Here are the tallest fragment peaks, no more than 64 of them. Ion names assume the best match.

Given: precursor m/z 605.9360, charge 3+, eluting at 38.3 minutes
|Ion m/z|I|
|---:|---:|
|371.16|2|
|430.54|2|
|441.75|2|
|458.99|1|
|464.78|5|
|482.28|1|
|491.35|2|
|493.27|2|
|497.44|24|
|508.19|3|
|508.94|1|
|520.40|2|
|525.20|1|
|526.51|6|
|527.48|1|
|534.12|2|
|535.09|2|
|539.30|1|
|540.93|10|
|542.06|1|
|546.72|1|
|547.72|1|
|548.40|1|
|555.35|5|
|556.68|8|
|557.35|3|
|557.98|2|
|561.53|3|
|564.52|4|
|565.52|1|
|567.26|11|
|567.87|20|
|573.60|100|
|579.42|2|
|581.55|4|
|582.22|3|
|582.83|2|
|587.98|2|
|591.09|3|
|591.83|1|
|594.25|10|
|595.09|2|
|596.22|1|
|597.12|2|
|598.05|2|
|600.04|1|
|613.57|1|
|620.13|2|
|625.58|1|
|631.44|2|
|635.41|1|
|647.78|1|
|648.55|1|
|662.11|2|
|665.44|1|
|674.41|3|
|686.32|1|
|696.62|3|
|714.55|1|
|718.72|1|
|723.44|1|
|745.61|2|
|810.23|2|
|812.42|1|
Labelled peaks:
m/z 555.35: y5
m/z 508.19: y8++
m/z 745.61: y12++
m/z 497.44: y12+++
m/z 591.09: b5
m/z 582.22: b10-H3PO4++
m/z 674.41: b12-H3PO4++
m/z 573.60: p-H3PO4+++
Match: (-17.03)-QQSPS(+79.97)PIRHS(+79.97)PSPVR - more likely than not or (-17.03)-QQS(+79.97)PSPIRHS(+79.97)PSPVR - less likely
The fragments leave the site open.

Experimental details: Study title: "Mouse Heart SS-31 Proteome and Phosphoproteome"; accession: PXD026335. Taxon: Mus musculus. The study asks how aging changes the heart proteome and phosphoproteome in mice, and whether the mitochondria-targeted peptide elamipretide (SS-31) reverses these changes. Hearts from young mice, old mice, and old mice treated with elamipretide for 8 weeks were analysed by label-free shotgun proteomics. Sample conditions: material: heart; extract: phosphopeptide enrichment (Fe-IMAC); method: LTQ Orbitrap Velos, CID ion trap MS/MS. Digest: trypsin. MS/MS fragmentation: CID. Fragment m/z values are accurate only to about 0.5.